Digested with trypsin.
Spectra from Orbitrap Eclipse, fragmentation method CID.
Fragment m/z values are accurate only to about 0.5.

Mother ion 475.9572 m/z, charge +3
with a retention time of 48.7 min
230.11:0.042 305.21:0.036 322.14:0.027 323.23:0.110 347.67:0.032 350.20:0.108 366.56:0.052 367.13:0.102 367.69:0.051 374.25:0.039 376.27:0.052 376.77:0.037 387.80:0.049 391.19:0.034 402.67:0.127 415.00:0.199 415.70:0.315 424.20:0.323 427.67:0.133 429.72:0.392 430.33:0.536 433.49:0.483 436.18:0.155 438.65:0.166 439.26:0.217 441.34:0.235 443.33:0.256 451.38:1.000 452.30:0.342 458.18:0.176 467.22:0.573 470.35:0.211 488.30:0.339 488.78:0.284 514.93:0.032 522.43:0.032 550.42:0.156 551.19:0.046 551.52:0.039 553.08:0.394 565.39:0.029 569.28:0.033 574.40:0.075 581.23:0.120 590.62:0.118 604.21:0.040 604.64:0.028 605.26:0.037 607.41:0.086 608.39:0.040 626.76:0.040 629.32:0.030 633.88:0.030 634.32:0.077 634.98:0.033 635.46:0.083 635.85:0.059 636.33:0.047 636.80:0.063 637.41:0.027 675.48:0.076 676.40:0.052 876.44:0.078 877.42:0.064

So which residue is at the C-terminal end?
Lysine (K)

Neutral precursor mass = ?
From (m/z − 1.00728) × 3 we get 1424.850 Da.

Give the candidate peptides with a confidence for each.
1. (+304.21)-EAVAGSGVK(+304.21) - very strong

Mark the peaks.
b(5)^2 or y(5)-H2O^2 at 367.13, y(5)^2 at 376.27, b(7)-H2O^2 at 429.72, b(7)^2 at 438.65, y(1) at 451.38, y(1) isotope at 452.30, parent-H2O^3 at 470.35, b(8)^2 at 488.30, y(2) at 550.42, y(3) at 607.41, y(3) isotope at 608.39, b(4) at 675.48, b(7) at 876.44

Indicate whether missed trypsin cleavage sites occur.
Zero.

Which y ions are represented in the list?
y1, y2, y3 and y5.

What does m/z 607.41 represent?
m/z 607.41 is assigned as y(3), that is, the last 3 residues (GVK), charge 1+.